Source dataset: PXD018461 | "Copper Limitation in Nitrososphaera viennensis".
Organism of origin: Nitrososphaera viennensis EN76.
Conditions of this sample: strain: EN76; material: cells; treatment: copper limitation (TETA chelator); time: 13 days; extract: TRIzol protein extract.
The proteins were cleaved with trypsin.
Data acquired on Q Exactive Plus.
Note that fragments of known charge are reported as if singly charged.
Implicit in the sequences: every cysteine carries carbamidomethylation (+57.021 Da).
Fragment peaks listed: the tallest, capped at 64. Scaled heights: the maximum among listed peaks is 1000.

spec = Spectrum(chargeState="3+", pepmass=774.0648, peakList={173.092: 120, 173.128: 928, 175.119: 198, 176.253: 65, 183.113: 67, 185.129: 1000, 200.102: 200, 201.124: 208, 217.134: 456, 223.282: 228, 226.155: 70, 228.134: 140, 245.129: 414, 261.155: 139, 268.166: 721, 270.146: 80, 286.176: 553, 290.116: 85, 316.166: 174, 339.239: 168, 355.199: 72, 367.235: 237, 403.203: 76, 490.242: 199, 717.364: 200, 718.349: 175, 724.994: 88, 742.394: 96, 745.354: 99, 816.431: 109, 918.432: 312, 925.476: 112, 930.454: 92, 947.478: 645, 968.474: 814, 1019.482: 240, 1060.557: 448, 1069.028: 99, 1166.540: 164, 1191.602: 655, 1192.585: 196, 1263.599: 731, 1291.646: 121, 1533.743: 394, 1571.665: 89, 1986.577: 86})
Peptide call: LATVSAMLDQVMLMVNRGENK [99%]
PTMs: none; Error: -1.0 ppm; Share of listed intensity explained: 62%; Source protein: Protein pelota homolog (pelA, A0A060HN38); Observed mass: 2319.173 Da
Ions assigned: 173.092 internal AT; 173.128 internal TV-CO; 183.113 internal TV-H2O; 185.129 b2; 201.124 internal TV; 228.134 internal QV; 261.155 y2; 268.166 b3-H2O; 286.176 b3; 290.116 internal SAM; 316.166 internal AML; 367.235 b4-H2O; 403.203 internal SAML; 717.364 y6; 816.431 y7; 930.454 y8-NH3; 947.478 y8; 968.474 y17(2+); 1060.557 y9; 1191.602 y10; 1533.743 y13